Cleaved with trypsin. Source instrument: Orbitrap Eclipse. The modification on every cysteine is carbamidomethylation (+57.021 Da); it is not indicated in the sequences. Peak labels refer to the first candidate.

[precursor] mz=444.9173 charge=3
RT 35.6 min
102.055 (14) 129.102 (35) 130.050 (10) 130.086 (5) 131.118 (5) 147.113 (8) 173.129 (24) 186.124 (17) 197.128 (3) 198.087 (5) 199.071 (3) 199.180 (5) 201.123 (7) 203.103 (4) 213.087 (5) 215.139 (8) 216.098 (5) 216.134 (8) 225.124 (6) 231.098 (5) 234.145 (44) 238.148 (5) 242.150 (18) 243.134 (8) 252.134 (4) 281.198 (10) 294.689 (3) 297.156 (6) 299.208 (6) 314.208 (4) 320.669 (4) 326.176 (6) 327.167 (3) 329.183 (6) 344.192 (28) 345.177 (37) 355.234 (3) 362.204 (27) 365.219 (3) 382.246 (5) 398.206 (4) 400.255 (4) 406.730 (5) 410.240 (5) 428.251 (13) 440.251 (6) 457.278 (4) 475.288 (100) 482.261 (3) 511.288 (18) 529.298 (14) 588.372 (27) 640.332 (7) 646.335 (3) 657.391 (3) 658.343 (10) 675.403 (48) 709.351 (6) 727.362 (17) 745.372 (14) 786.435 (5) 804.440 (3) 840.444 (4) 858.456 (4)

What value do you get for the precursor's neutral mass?
Computed: 1331.730 Da. Method: (m/z − 1.00728) × 3.

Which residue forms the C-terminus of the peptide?
K (lysine).

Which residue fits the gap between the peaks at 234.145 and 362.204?
They sit 128.059 apart, and that matches glutamine (Q) (residue mass 128.059).

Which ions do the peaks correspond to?
E immonium (102.06); y1-H2O (129.10); y1-NH3 (130.09); y1 (147.11); internal SL-CO (173.13); b2 (186.12); internal QS-H2O (198.09); internal SL (201.12); internal ET-CO (203.10); internal ET-H2O (213.09); internal LE-CO (215.14); internal QS (216.10); y2-H2O (216.13); internal LE-H2O (225.12); internal ET (231.10); y2 (234.15); y4++ (238.15); internal LQ (242.15); internal LE (243.13); b3-H2O (281.20); y5++ (294.69); b3 (299.21); internal SLL (314.21); b6-H2O++ (320.67); internal LQS (329.18); y3-H2O (344.19); y3-NH3 (345.18); internal LLQ (355.23); y3 (362.20); a4 (400.26); b4-H2O (410.24); b4 (428.25); y4-H2O (457.28); y4 (475.29); b5-H2O (511.29); b5 (529.30); y5 (588.37); b6-H2O (640.33); y6-H2O (657.39); b6 (658.34); y6 (675.40); b7-H2O (727.36); b7 (745.37); y7-H2O (786.44); y7 (804.44); b8-H2O (840.44); b8 (858.46)

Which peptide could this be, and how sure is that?
1. GKLETESLLQSK	confident, 99%